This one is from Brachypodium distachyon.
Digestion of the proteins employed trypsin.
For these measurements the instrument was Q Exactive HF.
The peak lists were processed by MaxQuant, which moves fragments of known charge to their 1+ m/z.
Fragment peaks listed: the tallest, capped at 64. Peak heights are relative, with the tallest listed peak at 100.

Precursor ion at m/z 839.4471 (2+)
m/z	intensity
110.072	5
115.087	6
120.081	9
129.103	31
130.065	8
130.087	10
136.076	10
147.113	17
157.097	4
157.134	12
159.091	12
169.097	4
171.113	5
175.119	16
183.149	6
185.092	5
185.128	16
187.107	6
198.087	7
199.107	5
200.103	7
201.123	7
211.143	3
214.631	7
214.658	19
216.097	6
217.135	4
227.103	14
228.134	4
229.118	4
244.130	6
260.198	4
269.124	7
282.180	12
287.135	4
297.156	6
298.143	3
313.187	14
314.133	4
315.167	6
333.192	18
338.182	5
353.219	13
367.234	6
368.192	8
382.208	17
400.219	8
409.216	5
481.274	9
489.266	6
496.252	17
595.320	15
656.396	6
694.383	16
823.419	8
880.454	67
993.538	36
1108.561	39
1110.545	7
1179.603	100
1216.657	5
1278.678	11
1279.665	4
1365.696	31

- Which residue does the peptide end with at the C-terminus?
  Arginine [R].

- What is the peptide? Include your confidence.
  #1 LAQSVADLGEVVSAYR: 0.99

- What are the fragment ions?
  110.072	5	?
115.087	6	?
120.081	9	?
129.103	31	?
130.065	8	?
130.087	10	?
136.076	10	immonium Y
147.113	17	?
157.097	4	?
157.134	12	a(2)
159.091	12	?
169.097	4	int(SV-H2O)
171.113	5	int(VA)
175.119	16	y(1)
183.149	6	?
185.092	5	?
185.128	16	b(2)
187.107	6	int(SV)
198.087	7	int(QS-H2O)
199.107	5	?
200.103	7	int(AQ)
201.123	7	int(DL-CO)
211.143	3	?
214.631	7	?
214.658	19	?
216.097	6	int(QS)
217.135	4	?
227.103	14	?
228.134	4	?
229.118	4	int(DL)
244.130	6	?
260.198	4	?
269.124	7	int(AQS-H2O)
282.180	12	?
287.135	4	int(AQS)
297.156	6	int(QSV-H2O)
298.143	3	?
313.187	14	b(3)
314.133	4	?
315.167	6	int(QSV)
333.192	18	?
338.182	5	y(2)
353.219	13	?
367.234	6	?
368.192	8	?
382.208	17	b(4)-H2O
400.219	8	b(4)
409.216	5	y(3)
481.274	9	b(5)-H2O
489.266	6	?
496.252	17	y(4)
595.320	15	y(5)
656.396	6	?
694.383	16	y(6)
823.419	8	?
880.454	67	y(8)
993.538	36	y(9)
1108.561	39	y(10)
1110.545	7	?
1179.603	100	y(11)
1216.657	5	?
1278.678	11	y(12)
1279.665	4	?
1365.696	31	y(13)

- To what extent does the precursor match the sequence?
  We calculate m/z 839.4440, so the error is +3.8 ppm.

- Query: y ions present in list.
  y1, y2, y3, y4, y5, y6, y8, y9, y10, y11, y12 and y13.